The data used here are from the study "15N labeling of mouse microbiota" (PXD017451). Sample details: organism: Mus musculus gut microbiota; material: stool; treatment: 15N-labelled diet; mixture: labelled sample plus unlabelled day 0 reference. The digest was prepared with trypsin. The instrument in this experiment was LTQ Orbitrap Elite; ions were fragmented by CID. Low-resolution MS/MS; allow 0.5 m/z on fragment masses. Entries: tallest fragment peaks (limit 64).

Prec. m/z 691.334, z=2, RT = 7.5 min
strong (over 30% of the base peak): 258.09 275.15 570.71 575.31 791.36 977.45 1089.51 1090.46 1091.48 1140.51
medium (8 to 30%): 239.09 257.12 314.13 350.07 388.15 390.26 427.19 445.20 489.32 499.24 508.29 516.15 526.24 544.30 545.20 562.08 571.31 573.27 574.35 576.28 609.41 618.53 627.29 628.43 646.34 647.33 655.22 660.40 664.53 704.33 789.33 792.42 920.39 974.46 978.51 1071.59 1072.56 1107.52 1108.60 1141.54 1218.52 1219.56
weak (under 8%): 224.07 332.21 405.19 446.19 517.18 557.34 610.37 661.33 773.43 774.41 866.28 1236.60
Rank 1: QLYGESEGKDQK
Reliability: 99%
Matched intensity: 71%; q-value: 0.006
Matched peaks: 275.15 (y2), 390.26 (y3), 575.31 (y5), 704.33 (y6), 791.36 (y7), 920.39 (y8), 977.45 (y9), 489.32 (y9(2+)), 1140.51 (y10), 570.71 (y10(2+)), 627.29 (y11(2+)), 405.19 (b3), 1107.52 (b10), 257.12 (y2-18), 258.09 (y2-17), 557.34 (y5-18), 773.43 (y7-18), 1236.60 (y11-17), 224.07 (b2-18), 388.15 (b3-17), 445.20 (b4-17), 573.27 (b5-18), 789.33 (b7-18), 974.46 (b9-18), 1089.51 (b10-18), 1090.46 (b10-17), 1218.52 (b11-17), 446.19 (b4-17 isotope), 576.28 (y5 isotope), 792.42 (y7 isotope), 978.51 (y9 isotope), 1091.48 (b10-17 isotope), 1108.60 (b10 isotope), 1141.54 (y10 isotope), 1219.56 (b11-17 isotope)